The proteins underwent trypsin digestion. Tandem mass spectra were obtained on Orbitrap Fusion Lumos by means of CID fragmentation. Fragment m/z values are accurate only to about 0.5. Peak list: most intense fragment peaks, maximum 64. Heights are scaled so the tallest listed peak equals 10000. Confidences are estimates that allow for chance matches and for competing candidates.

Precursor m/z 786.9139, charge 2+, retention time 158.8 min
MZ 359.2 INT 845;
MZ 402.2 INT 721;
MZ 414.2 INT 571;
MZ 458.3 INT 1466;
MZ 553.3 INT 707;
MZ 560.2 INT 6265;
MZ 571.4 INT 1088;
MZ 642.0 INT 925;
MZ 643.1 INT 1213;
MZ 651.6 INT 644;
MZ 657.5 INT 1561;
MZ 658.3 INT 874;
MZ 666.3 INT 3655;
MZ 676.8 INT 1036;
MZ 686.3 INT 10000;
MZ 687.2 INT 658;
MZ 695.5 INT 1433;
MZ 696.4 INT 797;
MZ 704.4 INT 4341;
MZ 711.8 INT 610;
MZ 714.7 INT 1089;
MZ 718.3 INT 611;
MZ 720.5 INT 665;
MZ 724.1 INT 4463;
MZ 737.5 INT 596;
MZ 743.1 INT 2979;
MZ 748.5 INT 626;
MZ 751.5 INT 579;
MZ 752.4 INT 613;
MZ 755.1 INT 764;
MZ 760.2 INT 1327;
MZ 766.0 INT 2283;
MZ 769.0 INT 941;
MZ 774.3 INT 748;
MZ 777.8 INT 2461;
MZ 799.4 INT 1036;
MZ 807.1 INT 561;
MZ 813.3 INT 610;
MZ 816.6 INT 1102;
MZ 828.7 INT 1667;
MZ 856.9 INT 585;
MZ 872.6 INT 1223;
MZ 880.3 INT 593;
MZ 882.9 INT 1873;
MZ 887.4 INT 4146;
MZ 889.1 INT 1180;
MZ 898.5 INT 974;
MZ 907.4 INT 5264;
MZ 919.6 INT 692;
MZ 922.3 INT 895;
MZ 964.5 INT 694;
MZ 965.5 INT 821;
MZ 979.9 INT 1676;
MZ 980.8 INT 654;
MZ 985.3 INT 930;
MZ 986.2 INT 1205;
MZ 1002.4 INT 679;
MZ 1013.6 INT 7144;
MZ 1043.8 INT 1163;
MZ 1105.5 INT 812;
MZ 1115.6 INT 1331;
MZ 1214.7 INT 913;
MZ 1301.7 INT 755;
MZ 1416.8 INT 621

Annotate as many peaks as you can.
y4 560.2 | y6 +VD 774.3 | y7 +L 887.4 | y8 +D 1002.4 | y9 +L 1115.6 | y10 +V 1214.7 | b1 +(tmt)-E 359.2 | b2 +V 458.3 | b3 +L 571.4 | b4 +D 686.3 | b5 +L 799.4 | b6 +V 898.5 | b7 +D 1013.6 | b9 +QC(cam) 1301.7 | y3-H2O 414.2 | b3-H2O 553.3 | precursor-H2O++ 777.8 | b4 isotope 687.2

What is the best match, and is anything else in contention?
- (tmt)-EVLDLVDQC(cam)PR (near certain, 99%)

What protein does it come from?
UMP-CMP kinase 2, mitochondrial (Cmpk2, D3ZC63), residues 235 to 245.

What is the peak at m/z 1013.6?
The signal at m/z 1013.6 is annotated b7: the first 7 residues (EVLDLVD), charge 1+.

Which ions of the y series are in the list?
y4, y6, y7, y8, y9 and y10.

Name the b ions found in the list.
b1, b2, b3, b4, b5, b6, b7 and b9.